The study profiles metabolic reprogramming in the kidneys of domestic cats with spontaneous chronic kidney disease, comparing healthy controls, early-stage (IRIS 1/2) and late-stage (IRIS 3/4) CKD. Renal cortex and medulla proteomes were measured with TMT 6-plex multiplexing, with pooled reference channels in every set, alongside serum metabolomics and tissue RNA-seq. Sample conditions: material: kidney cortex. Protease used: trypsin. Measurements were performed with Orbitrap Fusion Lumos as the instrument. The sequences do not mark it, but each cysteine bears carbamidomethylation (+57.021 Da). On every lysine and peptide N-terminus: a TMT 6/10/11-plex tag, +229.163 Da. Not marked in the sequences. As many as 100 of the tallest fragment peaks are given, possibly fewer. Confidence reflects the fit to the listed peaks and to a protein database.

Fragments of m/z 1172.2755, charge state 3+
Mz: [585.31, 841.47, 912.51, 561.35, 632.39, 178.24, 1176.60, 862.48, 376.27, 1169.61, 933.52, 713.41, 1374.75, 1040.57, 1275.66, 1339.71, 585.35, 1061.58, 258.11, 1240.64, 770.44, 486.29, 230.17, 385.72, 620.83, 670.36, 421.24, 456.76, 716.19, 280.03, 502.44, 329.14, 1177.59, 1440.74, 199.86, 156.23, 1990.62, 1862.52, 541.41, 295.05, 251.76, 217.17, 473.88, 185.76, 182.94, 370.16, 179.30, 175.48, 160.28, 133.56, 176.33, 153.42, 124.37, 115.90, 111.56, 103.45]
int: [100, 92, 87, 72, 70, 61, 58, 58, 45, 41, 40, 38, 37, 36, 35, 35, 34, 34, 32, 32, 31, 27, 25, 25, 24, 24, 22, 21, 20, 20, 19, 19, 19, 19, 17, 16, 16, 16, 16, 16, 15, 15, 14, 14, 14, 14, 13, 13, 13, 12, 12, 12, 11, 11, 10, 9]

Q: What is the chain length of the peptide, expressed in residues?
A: Residue count: 31.

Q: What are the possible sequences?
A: QQVQGAAQEAVTAAGSSAQQVVDQATEAGQK
Posterior probability: 99%

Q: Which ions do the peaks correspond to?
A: 376.27 is y1 | 561.35 is y3 | 632.39 is y4 | 862.48 is y6 | 933.52 is y7 | 1061.58 is y8 | 1176.60 is y9 | 1275.66 is y10 | 1374.75 is y11 | 486.29 is b2 | 585.35 is b3 | 713.41 is b4 | 770.44 is b5 | 841.47 is b6 | 912.51 is b7 | 1040.57 is b8 | 1169.61 is b9 | 1240.64 is b10 | 1339.71 is b11 | 258.11 is internal QE | 329.14 is internal AQE | 230.17 is intact tag

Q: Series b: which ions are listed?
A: b2, b3, b4, b5, b6, b7, b8, b9, b10 and b11.

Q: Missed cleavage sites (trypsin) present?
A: No.